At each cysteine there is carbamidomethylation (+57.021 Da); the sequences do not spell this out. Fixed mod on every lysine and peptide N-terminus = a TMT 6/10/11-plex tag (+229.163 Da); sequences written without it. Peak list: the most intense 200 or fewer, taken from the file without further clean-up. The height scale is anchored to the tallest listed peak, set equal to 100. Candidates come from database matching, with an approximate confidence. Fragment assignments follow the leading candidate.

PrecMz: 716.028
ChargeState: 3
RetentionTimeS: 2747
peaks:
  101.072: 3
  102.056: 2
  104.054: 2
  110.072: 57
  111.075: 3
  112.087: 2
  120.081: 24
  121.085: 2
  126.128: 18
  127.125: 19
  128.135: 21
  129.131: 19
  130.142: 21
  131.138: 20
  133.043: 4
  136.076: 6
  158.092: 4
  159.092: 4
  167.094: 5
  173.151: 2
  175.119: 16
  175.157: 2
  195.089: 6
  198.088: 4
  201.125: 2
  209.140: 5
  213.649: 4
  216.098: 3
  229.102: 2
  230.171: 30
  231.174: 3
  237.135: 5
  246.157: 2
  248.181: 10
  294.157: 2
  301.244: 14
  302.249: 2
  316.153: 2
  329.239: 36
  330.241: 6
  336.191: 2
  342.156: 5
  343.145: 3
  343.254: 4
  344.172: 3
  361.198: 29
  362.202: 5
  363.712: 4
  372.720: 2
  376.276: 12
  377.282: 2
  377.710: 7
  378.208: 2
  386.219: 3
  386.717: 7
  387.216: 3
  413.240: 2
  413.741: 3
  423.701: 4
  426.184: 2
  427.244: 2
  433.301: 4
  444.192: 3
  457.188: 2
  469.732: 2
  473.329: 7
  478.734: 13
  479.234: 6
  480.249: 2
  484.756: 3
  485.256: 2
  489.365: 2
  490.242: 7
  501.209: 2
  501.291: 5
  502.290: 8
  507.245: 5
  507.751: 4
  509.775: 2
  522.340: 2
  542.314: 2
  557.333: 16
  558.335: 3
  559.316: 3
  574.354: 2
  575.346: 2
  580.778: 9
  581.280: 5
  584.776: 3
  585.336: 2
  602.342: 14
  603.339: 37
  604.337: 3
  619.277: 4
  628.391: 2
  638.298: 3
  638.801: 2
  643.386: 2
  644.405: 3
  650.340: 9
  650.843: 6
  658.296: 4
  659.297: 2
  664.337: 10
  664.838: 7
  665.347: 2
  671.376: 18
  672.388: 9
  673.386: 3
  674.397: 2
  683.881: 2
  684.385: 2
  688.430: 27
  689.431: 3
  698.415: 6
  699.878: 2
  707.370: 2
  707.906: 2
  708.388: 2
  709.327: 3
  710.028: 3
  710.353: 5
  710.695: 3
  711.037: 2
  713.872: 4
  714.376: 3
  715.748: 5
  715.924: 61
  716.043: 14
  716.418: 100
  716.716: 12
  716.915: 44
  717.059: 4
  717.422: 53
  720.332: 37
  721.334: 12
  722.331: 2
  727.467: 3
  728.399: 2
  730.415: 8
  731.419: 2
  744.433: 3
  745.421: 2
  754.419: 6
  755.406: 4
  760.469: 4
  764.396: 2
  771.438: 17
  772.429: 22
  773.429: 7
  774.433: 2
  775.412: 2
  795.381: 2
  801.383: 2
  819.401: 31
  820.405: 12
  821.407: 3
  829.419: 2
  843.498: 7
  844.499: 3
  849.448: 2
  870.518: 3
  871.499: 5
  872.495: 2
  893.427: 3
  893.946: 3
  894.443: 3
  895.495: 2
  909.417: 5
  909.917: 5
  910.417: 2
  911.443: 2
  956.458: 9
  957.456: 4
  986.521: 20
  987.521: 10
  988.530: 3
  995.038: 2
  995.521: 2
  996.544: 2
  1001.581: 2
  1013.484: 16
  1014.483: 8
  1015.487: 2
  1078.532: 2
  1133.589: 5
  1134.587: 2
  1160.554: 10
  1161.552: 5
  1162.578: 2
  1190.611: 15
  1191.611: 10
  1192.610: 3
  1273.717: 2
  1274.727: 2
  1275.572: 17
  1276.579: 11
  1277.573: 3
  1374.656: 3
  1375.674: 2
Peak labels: y1 +R = 175.119 | y2 +W = 361.198 | y3 +E = 490.242 | y5 +TE = 720.332 | y6 +V = 819.401 | y7 +H = 956.458 | y7++ = 478.734 | y8 +G = 1013.484 | y8++ = 507.245 | y9 +F = 1160.554 | y9++ = 580.778 | y10 +D = 1275.572 | y10++ = 638.298 | y11 +V = 1374.656 | y13++ +NT = 795.381 | y15++ +PM = 909.417 | b1 +V = 329.239 | b3 +PM = 557.333 | b4 +N = 671.376 | b5 +T = 772.429 | b6 +V = 871.499 | b7 +D = 986.521 | b8 +F = 1133.589 | b9 +G = 1190.611 | b10++ +H = 664.337 | b11++ +V = 713.872 | b12++ +T = 764.396 | y1-NH3 = 158.092 | y2-NH3 = 344.172 | y6-H2O = 801.383 | y7-H2O++ = 469.732 | b5-H2O = 754.419 | a1 = 301.244 | a4 = 643.386 | a5 = 744.433 | a6 = 843.498 | p-H2O+++ = 710.028 | p-NH3+++ = 710.353 | int GH-CO = 167.094 | int GH = 195.089 | int NT-H2O = 198.088 | int TV = 201.125 | int HV-CO = 209.140 | int NT = 216.098 | int PM = 229.102 | int HV = 237.135 | int GHV = 294.157 | int TVD = 316.153 | int FGH = 342.156 | int PMN = 343.145 | int PMNT = 444.192 | int DFGH = 457.188 | Imm-E = 102.056 | Imm-M = 104.054 | Imm-H = 110.072 | Imm-R-NH3 = 112.087 | Imm-F = 120.081 | Imm-W = 159.092 | tag ion = 230.171 | reporter ion = 126.128 | reporter ion = 127.125 | reporter ion = 128.135 | reporter ion = 129.131 | reporter ion = 130.142 | reporter ion = 131.138 | Imm-H isotope = 111.075 | Imm-F isotope = 121.085 | tag ion isotope = 231.174 | a1 isotope = 302.249 | b1 isotope = 330.241 | y2 isotope = 362.202 | y7++ isotope = 479.234 | b3 isotope = 558.335 | y9++ isotope = 581.280 | y10++ isotope = 638.801 | b10++ isotope = 664.838 | b11++ isotope = 714.376 | y5 isotope = 721.334 | y5 2nd isotope = 722.331 | b5 isotope = 773.429 | b5 2nd isotope = 774.433 | y6 isotope = 820.405 | y6 2nd isotope = 821.407 | a6 isotope = 844.499 | b6 isotope = 872.495 | y15++ isotope = 909.917 | y15++ 2nd isotope = 910.417 | y7 isotope = 957.456 | b7 isotope = 987.521 | b7 2nd isotope = 988.530 | y8 isotope = 1014.483 | y8 2nd isotope = 1015.487 | b8 isotope = 1134.587 | y9 isotope = 1161.552 | b9 isotope = 1191.611 | b9 2nd isotope = 1192.610 | y10 isotope = 1276.579 | y10 2nd isotope = 1277.573
Assignment: VPMNTVDFGHVTEEWR
Confidence: very strong, 99%
Monoisotopic mass: 2145.0516 Da
Explained intensity: 56%
Backbone bonds with an ion: 14 of 15
Protein match: Synaptotagmin-1 (Syt1, P21707)
Residues: 245-260
Taxon: Rattus norvegicus
Residues whose order the peaks leave open: P2-M3

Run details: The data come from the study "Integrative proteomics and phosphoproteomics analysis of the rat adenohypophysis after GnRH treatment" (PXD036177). Sample source (organism): Rattus norvegicus. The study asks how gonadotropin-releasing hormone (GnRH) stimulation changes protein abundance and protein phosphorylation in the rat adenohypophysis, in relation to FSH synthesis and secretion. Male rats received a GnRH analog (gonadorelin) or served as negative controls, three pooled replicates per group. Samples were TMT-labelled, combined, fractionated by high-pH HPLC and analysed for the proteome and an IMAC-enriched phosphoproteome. Adenohypophysis lysed in 8 M urea, reduced, alkylated, trypsin digested, TMT labelled, high-pH reverse-phase fractionated, IMAC phosphopeptide enrichment; EASY-nLC 1200 nanoLC coupled to Q Exactive HF-X, DDA, MaxQuant. Sample conditions: material: adenohypophysis; multiplexed conditions: negative control and GnRH (gonadorelin) treated. Proteins were digested with trypsin. Spectra were acquired by HCD fragmentation.